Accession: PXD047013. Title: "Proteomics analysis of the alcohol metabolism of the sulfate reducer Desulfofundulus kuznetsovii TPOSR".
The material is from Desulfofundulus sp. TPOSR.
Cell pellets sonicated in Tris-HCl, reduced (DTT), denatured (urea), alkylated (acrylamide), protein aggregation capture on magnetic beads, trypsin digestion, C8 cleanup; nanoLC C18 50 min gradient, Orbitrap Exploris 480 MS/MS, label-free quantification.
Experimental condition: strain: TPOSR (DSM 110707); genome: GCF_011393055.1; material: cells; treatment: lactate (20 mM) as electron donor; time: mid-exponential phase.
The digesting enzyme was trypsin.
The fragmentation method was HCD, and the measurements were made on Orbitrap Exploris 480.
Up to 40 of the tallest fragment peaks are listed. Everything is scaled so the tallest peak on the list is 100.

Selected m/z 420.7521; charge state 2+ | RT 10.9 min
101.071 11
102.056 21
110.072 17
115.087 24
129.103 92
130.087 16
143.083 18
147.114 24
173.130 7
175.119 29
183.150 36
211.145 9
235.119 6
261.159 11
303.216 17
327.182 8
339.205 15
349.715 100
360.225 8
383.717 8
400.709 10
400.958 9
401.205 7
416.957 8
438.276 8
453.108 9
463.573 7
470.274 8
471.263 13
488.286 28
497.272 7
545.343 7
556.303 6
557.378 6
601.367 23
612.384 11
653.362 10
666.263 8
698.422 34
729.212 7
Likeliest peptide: AAPIQVNK
Certainty: confident
Mods: none | Calculated monoisotopic mass: 839.4865 Da | Explained intensity: 68% | Bonds covered: 6 of 7 | Order not shown by the fragments: none
Fragment matches:
101.071 Q immonium
115.087 a2
129.103 y1-18
130.087 y1-17
143.083 b2
147.114 y1
183.150 internal PI-28
211.145 internal PI
261.159 y2
339.205 internal PIQ
349.715 y6^2
360.225 y3
438.276 internal PIQV
470.274 y4-18
471.263 y4-17
488.286 y4
601.367 y5
698.422 y6